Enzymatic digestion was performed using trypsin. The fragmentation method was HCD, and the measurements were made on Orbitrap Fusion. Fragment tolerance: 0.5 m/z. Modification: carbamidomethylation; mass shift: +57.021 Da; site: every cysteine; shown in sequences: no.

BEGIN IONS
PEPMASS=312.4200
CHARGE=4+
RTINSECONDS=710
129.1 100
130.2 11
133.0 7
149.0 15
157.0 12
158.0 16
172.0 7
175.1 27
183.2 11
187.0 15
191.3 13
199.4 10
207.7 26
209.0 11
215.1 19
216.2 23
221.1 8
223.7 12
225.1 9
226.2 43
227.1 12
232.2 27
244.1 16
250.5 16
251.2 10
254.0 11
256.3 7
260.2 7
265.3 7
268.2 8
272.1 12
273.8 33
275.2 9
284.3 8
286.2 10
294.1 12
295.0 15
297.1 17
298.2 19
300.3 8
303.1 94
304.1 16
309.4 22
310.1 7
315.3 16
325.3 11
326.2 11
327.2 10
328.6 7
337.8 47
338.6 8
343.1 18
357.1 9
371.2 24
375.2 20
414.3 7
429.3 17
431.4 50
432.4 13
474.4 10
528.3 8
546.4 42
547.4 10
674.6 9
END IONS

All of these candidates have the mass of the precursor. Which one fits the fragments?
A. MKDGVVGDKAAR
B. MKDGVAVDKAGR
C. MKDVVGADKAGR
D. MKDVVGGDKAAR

Answer: C, MKDVVGADKAGR. How many b and y ions does each candidate match? 11 for A, 14 for B, 17 for C and 12 for D.

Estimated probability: 0.99
Explained peaks:
y1: 175.1
y2: 232.2
y3: 303.1
y4: 431.4
y5: 546.4
y5^2: 273.8
y6^2: 309.4
y7^2: 337.8
b2: 260.2
b3: 375.2
b4: 474.4
y2-NH3: 215.1
y3-NH3: 286.2
y4-NH3: 414.3
y4 iso1: 432.4
y5 iso1: 547.4